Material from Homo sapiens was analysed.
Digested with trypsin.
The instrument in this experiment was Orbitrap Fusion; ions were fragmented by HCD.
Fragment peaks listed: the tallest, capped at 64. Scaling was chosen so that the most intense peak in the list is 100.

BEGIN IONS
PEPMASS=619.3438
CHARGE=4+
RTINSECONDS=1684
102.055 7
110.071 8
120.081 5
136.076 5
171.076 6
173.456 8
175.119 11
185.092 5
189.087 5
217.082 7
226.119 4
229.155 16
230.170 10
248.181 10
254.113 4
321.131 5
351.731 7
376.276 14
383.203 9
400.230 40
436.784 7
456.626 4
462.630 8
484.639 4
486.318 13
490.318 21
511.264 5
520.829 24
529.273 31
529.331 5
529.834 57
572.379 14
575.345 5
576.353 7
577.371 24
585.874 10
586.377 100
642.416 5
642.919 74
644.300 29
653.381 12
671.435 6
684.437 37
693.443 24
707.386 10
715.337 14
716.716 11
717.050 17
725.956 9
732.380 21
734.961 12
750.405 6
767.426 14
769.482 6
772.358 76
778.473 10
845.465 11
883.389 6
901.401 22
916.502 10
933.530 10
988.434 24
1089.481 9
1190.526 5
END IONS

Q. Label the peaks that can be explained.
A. y1+ +R at 175.119; y3+ +PQ at 400.230; y4+ +E at 529.273; y5+ +D at 644.300; y6+ +A at 715.337; y7+ +G at 772.358; y8+ +E at 901.401; y9+ +S at 988.434; y10+ +T at 1089.481; y11+ +T at 1190.526; b2++ +(tmt)-K(tmt)D at 351.731; b4++ +GL at 436.784; b5++ +V at 486.318; b6++ +S at 529.834; b7++ +L at 586.377; b8++ +L at 642.919; b9++ +T at 693.443; y3-NH3+ at 383.203; y4-H2O+ at 511.264; y8-H2O+ at 883.389; b6-H2O++ at 520.829; b7-H2O++ at 577.371; b10-H2O++ at 734.961; b11-H2O++ at 778.473; internal TS-H2O at 171.076; internal TS at 189.087; internal SE at 217.082; internal PQ at 226.119; imm(E) at 102.055; cleaved tag at 230.170

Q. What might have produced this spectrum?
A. (tmt)-K(tmt)DGLVSLLTTSEGADEPQR, almost certain, 99%